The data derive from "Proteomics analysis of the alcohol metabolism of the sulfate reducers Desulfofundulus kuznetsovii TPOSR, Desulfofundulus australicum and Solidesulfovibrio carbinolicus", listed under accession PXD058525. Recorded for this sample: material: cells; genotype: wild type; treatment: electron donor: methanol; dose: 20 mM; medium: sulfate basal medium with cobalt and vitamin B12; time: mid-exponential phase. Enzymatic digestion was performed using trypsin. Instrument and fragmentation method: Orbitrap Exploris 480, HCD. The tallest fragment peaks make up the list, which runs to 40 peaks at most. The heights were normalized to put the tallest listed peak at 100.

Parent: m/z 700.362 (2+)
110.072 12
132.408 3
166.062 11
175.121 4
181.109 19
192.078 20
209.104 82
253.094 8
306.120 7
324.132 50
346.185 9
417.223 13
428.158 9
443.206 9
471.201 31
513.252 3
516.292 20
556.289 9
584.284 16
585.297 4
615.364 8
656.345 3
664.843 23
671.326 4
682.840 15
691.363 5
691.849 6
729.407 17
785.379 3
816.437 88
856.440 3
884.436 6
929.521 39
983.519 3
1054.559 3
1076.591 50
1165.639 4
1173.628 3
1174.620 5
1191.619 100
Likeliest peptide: AHDFISNVVAGGGR - 99%
Measured neutral mass: 1398.709 Da
Peak annotations: H immonium = 110.072; y1 = 175.121; a2 = 181.109; b2 = 209.104; int. HD = 253.094; b3-H2O = 306.120; b3 = 324.132; y4 = 346.185; y5 = 417.223; a4 = 443.206; b4 = 471.201; int. HDFI = 513.252; y6 = 516.292; b11++ = 556.289; b5 = 584.284; y7 = 615.364; y13++ = 664.843; precursor-H2O++ = 691.363; precursor-NH3++ = 691.849; y8 = 729.407; y9 = 816.437; a8 = 856.440; b8 = 884.436; y10 = 929.521; y11 = 1076.591; y12 = 1191.619